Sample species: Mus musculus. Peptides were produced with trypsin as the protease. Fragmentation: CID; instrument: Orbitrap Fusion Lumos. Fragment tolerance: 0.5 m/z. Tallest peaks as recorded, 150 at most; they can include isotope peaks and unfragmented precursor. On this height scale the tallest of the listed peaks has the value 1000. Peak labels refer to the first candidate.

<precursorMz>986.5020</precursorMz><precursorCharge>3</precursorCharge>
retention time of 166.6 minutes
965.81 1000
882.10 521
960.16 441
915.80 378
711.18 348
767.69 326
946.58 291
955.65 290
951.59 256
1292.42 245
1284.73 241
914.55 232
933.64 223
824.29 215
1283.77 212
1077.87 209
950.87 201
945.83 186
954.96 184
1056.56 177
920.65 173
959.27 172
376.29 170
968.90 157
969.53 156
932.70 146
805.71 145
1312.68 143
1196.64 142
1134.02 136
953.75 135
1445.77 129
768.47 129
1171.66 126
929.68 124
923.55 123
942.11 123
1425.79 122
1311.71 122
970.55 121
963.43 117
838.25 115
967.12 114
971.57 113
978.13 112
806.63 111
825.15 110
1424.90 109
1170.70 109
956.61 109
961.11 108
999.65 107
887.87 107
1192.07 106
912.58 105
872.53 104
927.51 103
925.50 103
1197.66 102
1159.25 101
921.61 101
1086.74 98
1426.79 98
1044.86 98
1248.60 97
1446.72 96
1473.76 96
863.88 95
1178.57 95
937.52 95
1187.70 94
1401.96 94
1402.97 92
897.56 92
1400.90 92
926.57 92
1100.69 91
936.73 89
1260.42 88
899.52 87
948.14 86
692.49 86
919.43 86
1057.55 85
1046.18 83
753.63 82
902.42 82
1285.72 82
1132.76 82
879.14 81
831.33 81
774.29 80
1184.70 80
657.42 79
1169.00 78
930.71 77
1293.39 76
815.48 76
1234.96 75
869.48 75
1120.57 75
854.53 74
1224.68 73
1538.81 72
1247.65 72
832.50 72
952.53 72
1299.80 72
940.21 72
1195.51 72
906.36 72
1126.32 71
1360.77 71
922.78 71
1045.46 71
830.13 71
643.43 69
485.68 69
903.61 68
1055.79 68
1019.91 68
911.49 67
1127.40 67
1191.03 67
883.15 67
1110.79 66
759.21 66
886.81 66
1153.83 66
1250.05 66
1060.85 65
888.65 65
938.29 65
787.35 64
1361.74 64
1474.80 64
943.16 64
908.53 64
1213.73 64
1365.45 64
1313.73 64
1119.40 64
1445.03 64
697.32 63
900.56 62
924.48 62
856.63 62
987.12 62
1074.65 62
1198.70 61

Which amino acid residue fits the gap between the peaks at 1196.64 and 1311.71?
The peaks are 115.07 apart, matching aspartate (D) with residue mass 115.03.

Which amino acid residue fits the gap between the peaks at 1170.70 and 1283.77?
Taking the difference yields 113.07, in agreement with leucine or isoleucine (L/I), residue mass 113.08.

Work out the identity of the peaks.
376.29 -> y1 +K(tmt) | 692.49 -> y4 +NSD | 805.71 -> y5 +L | 920.65 -> y6 +D | 1196.64 -> y8 +EM(ox) | 1311.71 -> y9 +D | 1424.90 -> y10 +I | 838.25 -> y12²⁺ +HL | 1170.70 -> b9 | 1283.77 -> b10 +L | 711.18 -> b11²⁺ +H | 767.69 -> b12²⁺ +L | 824.29 -> b13²⁺ +I | 1178.57 -> y8-H2O | 921.61 -> y6 M+1 | 1197.66 -> y8 M+1

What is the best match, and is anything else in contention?
(tmt)-NQGIAQEEALHLIDEM(ox)DLNSDK(tmt)
Confidence in the match: 99%
Competing matches: none in contention

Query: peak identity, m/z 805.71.
Assignment for m/z 805.71: y5, i.e. the last 5 residues (LNSDK), charge 1+.

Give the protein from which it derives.
Reticulocalbin-2 (Rcn2, Q8BP92), residues 263 to 284.